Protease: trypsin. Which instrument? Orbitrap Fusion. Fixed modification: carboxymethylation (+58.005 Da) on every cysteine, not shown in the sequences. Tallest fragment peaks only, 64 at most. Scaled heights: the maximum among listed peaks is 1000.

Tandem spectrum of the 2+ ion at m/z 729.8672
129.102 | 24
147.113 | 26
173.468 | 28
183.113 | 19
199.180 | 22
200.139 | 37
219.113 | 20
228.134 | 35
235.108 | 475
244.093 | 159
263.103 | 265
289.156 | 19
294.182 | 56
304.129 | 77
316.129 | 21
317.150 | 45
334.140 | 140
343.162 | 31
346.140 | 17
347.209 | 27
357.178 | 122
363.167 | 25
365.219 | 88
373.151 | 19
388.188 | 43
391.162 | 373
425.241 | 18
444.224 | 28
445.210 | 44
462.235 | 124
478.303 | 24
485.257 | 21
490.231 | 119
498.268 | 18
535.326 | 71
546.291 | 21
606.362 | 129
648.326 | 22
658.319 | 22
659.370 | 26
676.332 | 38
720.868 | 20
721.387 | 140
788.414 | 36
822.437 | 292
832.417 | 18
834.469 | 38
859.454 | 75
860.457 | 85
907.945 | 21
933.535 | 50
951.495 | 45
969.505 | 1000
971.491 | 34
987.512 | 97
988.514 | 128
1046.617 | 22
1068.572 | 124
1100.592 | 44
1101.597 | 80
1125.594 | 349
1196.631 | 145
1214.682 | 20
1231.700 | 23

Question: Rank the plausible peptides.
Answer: DFAGVFTDAGLAFK
Confidence: 0.99
Lower-ranked matches: none found

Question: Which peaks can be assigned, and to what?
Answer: 969.51 = y9; 235.11 = a2; 391.16 = b4; 1125.59 = y11; 822.44 = y8; 263.10 = b2; 244.09 = int. DAG; 1196.63 = y12; 721.39 = y7; 334.14 = b3; 606.36 = y6; 1068.57 = y10; 462.24 = a5; 357.18 = int. DAGL; 490.23 = b5; 365.22 = y3; 535.33 = y5; 294.18 = y2; 951.50 = y9-H2O; 228.13 = int. AGV; 347.21 = y3-H2O; 147.11 = y1; 363.17 = a4; 129.10 = y1-H2O; 478.30 = y4; 485.26 = y9(2+); 316.13 = b3-H2O; 219.11 = int. FA; 720.87 = p-H2O(2+); 373.15 = b4-H2O

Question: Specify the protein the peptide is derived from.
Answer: Complement C3 (C3, P01025), residues 632 to 645 (not unique: other genes encoding it, 2).